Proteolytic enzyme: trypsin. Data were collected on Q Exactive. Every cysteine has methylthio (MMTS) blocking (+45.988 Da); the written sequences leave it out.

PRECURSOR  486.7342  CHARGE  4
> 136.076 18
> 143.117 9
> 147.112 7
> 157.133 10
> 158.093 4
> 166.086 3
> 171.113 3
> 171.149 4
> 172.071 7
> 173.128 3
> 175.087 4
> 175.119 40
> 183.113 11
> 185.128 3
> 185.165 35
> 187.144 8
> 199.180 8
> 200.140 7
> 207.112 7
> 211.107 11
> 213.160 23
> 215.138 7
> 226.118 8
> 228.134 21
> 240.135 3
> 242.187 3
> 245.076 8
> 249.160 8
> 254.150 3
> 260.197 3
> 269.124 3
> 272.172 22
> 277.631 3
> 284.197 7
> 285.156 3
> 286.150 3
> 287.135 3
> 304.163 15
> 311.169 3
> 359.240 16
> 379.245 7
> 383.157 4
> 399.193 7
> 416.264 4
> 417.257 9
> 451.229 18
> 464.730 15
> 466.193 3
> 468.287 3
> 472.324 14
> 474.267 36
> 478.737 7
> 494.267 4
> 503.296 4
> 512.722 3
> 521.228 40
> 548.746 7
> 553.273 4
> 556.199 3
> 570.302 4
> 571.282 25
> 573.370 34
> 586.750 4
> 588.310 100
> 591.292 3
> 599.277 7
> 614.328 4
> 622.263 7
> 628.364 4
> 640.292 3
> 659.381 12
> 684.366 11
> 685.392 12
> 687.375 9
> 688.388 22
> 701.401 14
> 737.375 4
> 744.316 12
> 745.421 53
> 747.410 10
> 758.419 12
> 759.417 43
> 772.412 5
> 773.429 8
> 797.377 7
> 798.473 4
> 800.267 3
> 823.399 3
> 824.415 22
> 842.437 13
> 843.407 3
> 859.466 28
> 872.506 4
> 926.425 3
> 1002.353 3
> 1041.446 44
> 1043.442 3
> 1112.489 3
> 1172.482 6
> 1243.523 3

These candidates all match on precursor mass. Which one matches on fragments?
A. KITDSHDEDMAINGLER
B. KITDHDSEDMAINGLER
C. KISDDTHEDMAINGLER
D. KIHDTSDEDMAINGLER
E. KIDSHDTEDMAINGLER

D (KIHDTSDEDMAINGLER).

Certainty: 0.99
Matched peaks: 175.119 y1, 304.163 y2, 474.267 y4, 588.310 y5, 701.401 y6, 242.187 b2, 379.245 b3, 494.267 b4, 797.377 b7, 399.193 b7^2, 926.425 b8, 1041.446 b9, 521.228 b9^2, 1172.482 b10, 586.750 b10^2, 1243.523 b11, 622.263 b11^2, 158.093 y1-NH3, 286.150 y2-H2O, 287.135 y2-NH3, 570.302 y5-H2O, 571.282 y5-NH3, 684.366 y6-NH3, 512.722 b9-NH3^2, 285.156 internal ING